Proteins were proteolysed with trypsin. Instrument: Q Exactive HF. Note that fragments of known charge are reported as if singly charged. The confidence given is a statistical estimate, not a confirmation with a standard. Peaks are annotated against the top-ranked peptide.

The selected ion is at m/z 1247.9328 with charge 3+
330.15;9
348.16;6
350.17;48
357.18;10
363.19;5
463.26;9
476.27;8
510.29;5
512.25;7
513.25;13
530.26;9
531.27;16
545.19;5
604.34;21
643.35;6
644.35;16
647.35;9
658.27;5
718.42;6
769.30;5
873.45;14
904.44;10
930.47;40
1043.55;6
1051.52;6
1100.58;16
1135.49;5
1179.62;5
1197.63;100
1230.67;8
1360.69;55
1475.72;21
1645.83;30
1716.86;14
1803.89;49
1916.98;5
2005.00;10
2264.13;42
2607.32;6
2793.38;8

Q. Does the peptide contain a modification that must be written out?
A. No modifications to list.

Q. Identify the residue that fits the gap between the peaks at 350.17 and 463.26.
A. The gap is 113.09, which matches leucine or isoleucine (L/I), residue mass 113.08.

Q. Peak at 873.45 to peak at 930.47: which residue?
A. Spacing 57.02 -> glycine (G), residue mass 57.02.

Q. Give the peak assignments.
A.
- y4, 510.29
- y5, 647.35
- y7, 873.45
- y8, 930.47
- y9, 1043.55
- y10, 1100.58
- y11, 1197.63
- y12, 1360.69
- y13, 1475.72
- y15, 1645.83
- y16, 1716.86
- y17, 1803.89
- y18, 1916.98
- y21, 2264.13
- y24, 2607.32
- b3, 350.17
- b4, 463.26
- b10, 1135.49
- y11-H2O, 1179.62
- int PYS-H2O, 330.15
- int PYS, 348.16
- int LQD, 357.18

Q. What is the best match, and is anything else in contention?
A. SYVLQDEDGQITEPYSISAGLDYPGIGPEHSYLK
Assignment confidence: 0.99
Runners-up: -

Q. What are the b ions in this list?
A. b3, b4 and b10.

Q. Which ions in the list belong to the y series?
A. y4, y5, y7, y8, y9, y10, y11, y12, y13, y15, y16, y17, y18, y21 and y24.

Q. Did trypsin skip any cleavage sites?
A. No site was missed.